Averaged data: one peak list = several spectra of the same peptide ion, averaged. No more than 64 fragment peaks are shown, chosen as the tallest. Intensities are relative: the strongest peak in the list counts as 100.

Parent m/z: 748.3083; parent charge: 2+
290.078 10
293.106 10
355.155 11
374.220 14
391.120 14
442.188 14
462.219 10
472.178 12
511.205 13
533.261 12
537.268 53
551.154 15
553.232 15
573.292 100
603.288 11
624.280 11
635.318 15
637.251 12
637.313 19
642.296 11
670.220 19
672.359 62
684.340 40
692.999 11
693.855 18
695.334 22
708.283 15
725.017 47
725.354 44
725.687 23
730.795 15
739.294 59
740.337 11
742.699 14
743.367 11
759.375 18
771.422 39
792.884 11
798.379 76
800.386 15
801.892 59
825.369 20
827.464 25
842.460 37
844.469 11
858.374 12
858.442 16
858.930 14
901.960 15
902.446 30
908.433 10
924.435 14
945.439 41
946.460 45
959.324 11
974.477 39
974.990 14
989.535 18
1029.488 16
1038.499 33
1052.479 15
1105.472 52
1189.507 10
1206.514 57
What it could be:
- C[Carbamidomethyl]ETC[Carbamidomethyl]FNFYAQR: high
PTMs: carbamidomethylation on C1 and carbamidomethylation on C4
Explained intensity: 30%
Bonds covered: 7 of 10
Stretches of unproven order: C1-E2, A9-R11
Marked peaks: 290.078: b2+, 374.220: y3+, 391.120: b3+, 537.268: y4+, 551.154: b4+, 553.232: y8++, 684.340: y5+, 739.294: precursor-H2O++, 798.379: y6+, 945.439: y7+, 959.324: b7+, 1105.472: y8+, 1189.507: y9-NH3+, 1206.514: y9+

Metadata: The sample derives from Zea mays. Ions fragmented via CID.